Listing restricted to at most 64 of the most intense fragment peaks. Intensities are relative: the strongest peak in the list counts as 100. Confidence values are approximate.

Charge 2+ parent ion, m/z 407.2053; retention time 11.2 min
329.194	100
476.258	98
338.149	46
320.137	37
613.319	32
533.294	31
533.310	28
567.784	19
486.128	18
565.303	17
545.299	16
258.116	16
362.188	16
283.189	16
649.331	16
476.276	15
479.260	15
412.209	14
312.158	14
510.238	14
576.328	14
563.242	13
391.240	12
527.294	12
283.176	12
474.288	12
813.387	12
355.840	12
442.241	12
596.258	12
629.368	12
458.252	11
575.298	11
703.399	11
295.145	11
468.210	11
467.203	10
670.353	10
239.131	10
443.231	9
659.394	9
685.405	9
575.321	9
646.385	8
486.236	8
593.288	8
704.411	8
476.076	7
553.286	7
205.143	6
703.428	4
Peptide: EAHFPGR
Reliability: 95%
Next best: none found
PTMs: none
Monoisotopic mass: 812.3929 Da
Mass error: +3.8 ppm
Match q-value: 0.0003
Protein match: Mth938-like domain-containing protein (BruAb1_0904, Q57DL5)
Residues: 9-15
Organism: Brucella abortus
Ion assignments: 320.137 b3-H2O, 329.194 y3, 338.149 b3, 458.252 y4-H2O, 467.203 b4-H2O, 476.258 y4, 613.319 y5

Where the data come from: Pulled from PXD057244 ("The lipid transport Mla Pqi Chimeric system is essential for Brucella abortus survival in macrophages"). In terms of species, the sample is from Brucella abortus. Sample details: material: cell lysate; extract: Strep-tag affinity pull-down of MpcA (MagStrep XT beads). Enzyme: trypsin. Mass spectrometer: timsTOF Pro.